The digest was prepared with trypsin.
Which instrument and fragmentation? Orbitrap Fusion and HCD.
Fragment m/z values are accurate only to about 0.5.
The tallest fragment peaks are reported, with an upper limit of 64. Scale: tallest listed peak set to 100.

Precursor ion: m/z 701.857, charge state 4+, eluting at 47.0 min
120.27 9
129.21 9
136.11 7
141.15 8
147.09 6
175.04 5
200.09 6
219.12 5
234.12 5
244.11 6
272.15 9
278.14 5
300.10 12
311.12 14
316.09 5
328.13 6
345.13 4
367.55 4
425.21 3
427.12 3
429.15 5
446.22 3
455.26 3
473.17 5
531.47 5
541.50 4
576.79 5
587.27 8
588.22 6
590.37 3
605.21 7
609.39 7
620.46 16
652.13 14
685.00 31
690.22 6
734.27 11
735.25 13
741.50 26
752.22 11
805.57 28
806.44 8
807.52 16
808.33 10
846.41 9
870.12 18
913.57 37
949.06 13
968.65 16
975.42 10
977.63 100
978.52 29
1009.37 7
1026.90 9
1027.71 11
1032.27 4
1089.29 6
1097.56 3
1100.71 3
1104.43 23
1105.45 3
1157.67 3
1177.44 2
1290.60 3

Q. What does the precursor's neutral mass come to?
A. Using (m/z − 1.00728) × 4, the mass is 2803.399 Da.

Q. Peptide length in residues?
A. 25 amino acid residues.

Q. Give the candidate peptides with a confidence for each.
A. QAQYNFVGASEQLESAHRSVVQTVR 0.99

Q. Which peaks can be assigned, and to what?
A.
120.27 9 imm(F)
129.21 9 none
136.11 7 imm(Y)
141.15 8 none
147.09 6 none
175.04 5 y1
200.09 6 b2
219.12 5 none
234.12 5 none
244.11 6 none
272.15 9 none
278.14 5 none
300.10 12 a3
311.12 14 b3-NH3
316.09 5 none
328.13 6 b3
345.13 4 none
367.55 4 none
425.21 3 none
427.12 3 none
429.15 5 none
446.22 3 none
455.26 3 none
473.17 5 none
531.47 5 none
541.50 4 y9 2+
576.79 5 y10 2+
587.27 8 b5-H2O
588.22 6 none
590.37 3 none
605.21 7 b5
609.39 7 none
620.46 16 y11 2+
652.13 14 y18 3+
685.00 31 y12 2+
690.22 6 none
734.27 11 b6-H2O or y20 3+
735.25 13 b6-NH3 or b20 3+
741.50 26 y13 2+
752.22 11 b6
805.57 28 y14 2+
806.44 8 none
807.52 16 none
808.33 10 none
846.41 9 none
870.12 18 y15 2+
913.57 37 y16 2+
949.06 13 y17 2+
968.65 16 y18-H2O 2+
975.42 10 none
977.63 100 y18 2+
978.52 29 none
1009.37 7 none
1026.90 9 y19 2+
1027.71 11 none
1032.27 4 none
1089.29 6 none
1097.56 3 none
1100.71 3 y20 2+
1104.43 23 none
1105.45 3 none
1157.67 3 y21 2+
1177.44 2 b11-H2O
1290.60 3 none

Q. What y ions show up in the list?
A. y1, y9, y10, y11, y12, y13, y14, y15, y16, y17, y18, y19, y20 and y21.